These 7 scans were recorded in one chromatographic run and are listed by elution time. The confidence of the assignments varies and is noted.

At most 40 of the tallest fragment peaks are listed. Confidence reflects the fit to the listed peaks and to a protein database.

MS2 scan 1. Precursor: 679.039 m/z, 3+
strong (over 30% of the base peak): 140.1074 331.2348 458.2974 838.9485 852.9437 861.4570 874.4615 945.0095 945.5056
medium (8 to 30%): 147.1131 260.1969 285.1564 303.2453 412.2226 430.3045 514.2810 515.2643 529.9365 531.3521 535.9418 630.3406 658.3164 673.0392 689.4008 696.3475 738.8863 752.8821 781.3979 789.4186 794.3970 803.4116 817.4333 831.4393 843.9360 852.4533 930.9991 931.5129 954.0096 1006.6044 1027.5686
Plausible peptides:
#1 AVSREDSQRPGAHLTVK[Propionyl]K: low
Explained peaks: y1 (147.1131) | y2 (331.2348) | y3 (430.3045) | b9^2+ (515.2643) | y4 (531.3521) | b6 (658.3164) | prec-H2O^3+ (673.0392) | y12^2+ (689.4008) | b13^2+ (696.3475) | b14^2+ (752.8821) | b15-H2O^2+ (794.3970) | b15^2+ (803.4116) | b16-H2O^2+ (843.9360) | b16^2+ (852.9437) | b17^2+ (945.0095) | b17^2+ iso1 (945.5056) | y9 (1006.6044)

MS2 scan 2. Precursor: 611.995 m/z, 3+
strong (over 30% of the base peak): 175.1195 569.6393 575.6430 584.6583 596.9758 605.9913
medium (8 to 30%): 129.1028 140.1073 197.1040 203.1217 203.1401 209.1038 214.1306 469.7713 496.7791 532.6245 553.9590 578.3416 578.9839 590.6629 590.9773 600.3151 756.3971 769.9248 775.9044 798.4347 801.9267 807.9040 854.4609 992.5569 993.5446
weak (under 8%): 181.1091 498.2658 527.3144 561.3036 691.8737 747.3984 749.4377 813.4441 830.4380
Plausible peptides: no reliable match

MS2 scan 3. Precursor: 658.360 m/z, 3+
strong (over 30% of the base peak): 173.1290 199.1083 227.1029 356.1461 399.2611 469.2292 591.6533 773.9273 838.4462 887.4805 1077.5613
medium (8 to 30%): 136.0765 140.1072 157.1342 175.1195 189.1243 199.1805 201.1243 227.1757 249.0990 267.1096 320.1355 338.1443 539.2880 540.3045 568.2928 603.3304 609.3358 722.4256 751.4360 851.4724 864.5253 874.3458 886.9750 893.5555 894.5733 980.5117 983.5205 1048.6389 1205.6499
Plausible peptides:
#1 TVPEELVKPEELSK[Propionyl]YR: medium
Explained peaks: immonium Y (136.0765) | a2 (173.1290) | y1 (175.1195) | internal PE-CO (199.1083) | b2 (201.1243) | internal PE (227.1029) | internal PEE (356.1461) | internal PEEL (469.2292) | y8^2+ (539.2880) | y14^3+ (591.6533) | y9^2+ (603.3304) | y4 (609.3358) | y5 (722.4256) | y12^2+ (773.9273) | y13^2+ (838.4462) | y6 (851.4724) | y14^2+ (886.9750) | y14^2+ iso1 (887.4805) | y7 (980.5117) | y8 (1077.5613) | y9 (1205.6499)

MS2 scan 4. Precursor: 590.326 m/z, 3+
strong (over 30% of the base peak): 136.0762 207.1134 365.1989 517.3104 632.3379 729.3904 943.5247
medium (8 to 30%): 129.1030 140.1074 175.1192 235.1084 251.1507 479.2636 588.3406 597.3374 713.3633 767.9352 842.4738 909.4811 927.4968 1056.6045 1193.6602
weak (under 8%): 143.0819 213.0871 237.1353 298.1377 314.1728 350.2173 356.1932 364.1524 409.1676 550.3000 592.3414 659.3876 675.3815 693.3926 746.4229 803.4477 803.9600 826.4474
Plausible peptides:
#1 YAEIVHLTLPDGTK[Propionyl]R: fairly high
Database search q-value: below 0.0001
Explained peaks: immonium Y (136.0762) | y1 (175.1192) | a2 (207.1134) | internal PD (213.0871) | b2 (235.1084) | internal VH (237.1353) | internal HL (251.1507) | internal AEI (314.1728) | internal IVH (350.2173) | y6-H2O^2+ (356.1932) | b3 (364.1524) | y6^2+ (365.1989) | internal EIVH (479.2636) | y4 (517.3104) | y10^2+ (597.3374) | y5 (632.3379) | b6 (713.3633) | y6 (729.3904) | y13^2+ (767.9352) | y14^2+ (803.4477) | b7 (826.4474) | y7 (842.4738) | b8-H2O (909.4811) | b8 (927.4968) | y8 (943.5247) | y9 (1056.6045) | y10 (1193.6602)

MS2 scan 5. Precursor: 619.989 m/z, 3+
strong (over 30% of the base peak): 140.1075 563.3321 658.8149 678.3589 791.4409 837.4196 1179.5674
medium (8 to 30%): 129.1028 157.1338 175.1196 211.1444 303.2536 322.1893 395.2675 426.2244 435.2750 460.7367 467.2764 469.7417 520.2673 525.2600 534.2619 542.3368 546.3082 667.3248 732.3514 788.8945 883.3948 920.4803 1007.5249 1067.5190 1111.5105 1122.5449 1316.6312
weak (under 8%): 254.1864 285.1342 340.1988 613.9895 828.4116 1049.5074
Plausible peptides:
#1 [Propionyl]-KPLFHGDSEIDQLFR: medium
#2 K[Propionyl]PLFHGDSEIDQLFR: very low
Too few site-determining ions to place the modification firmly.
Explained peaks under the best match: a1 (157.1338) | y1 (175.1196) | internal PL (211.1444) | a2 (254.1864) | internal FH (285.1342) | y2 (322.1893) | b5^2+ (340.1988) | b3 (395.2675) | b7^2+ (426.2244) | y3 (435.2750) | b8^2+ (469.7417) | b9-H2O^2+ (525.2600) | b9^2+ (534.2619) | b4 (542.3368) | y4-NH3 (546.3082) | y4 (563.3321) | prec-H2O^3+ (613.9895) | y11^2+ (658.8149) | internal PLFHGD (667.3248) | y5 (678.3589) | y12^2+ (732.3514) | y13^2+ (788.8945) | y6 (791.4409) | y14-H2O^2+ (828.4116) | y14^2+ (837.4196) | y7 (920.4803) | y8 (1007.5249) | b9-H2O (1049.5074) | b9 (1067.5190) | y9 (1122.5449) | y10 (1179.5674) | y11 (1316.6312)

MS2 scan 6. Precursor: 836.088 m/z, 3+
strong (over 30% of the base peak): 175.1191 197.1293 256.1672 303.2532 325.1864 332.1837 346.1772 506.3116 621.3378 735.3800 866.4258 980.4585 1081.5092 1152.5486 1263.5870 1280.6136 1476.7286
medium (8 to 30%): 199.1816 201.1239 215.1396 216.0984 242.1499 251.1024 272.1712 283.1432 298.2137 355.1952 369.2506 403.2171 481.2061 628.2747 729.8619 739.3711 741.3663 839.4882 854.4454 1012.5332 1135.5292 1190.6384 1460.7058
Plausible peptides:
#1 ISYFTFIGTPVQATNMNDFK[Propionyl]R: fairly high
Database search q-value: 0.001
Explained peaks: y1 (175.1191) | internal PV (197.1293) | b2 (201.1239) | internal TN (216.0984) | internal SY (251.1024) | internal PVQ (325.1864) | b3-H2O (346.1772) | y3 (506.3116) | y4 (621.3378) | y12-H2O^2+ (729.8619) | y5 (735.3800) | b6-H2O (741.3663) | b7-H2O (854.4454) | y6 (866.4258) | y7 (980.4585) | y8 (1081.5092) | y9-NH3 (1135.5292) | y9 (1152.5486) | y10-NH3 (1263.5870) | y10 (1280.6136) | y12 (1476.7286)

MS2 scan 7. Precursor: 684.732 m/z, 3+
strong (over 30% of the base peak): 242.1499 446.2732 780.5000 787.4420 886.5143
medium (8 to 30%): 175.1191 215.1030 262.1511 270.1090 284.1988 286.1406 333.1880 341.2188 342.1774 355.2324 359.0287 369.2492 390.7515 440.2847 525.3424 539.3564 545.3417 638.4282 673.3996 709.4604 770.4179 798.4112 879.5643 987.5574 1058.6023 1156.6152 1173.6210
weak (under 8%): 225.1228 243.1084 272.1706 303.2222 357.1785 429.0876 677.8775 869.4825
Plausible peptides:
#1 GK[Propionyl]VK[Propionyl]LAAVDATVNQVLASR: fairly high
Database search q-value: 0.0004
Explained peaks: y1 (175.1191) | internal VD (215.1030) | b2-NH3 (225.1228) | b2 (242.1499) | internal NQ (243.1084) | y2 (262.1511) | internal K[Propionyl]V (284.1988) | internal AVD (286.1406) | y3 (333.1880) | b3 (341.2188) | internal VNQ (342.1774) | b6^2+ (355.2324) | internal AAVD (357.1785) | internal K[Propionyl]LA (369.2492) | b7^2+ (390.7515) | b8^2+ (440.2847) | y4 (446.2732) | b4 (525.3424) | y5 (545.3417) | b5 (638.4282) | y6 (673.3996) | b6 (709.4604) | y7-NH3 (770.4179) | b7 (780.5000) | y7 (787.4420) | y8-NH3 (869.4825) | b8 (879.5643) | y8 (886.5143) | y9 (987.5574) | y10 (1058.6023) | y11 (1173.6210)

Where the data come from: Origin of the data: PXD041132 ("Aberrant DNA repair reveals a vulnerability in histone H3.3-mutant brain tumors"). Organism(s): Homo sapiens. The sample: strain: U2OS; material: cells (histone gel bands from total extract). enzyme=trypsin. The instrument in this experiment was Q Exactive HF; ions were fragmented by HCD.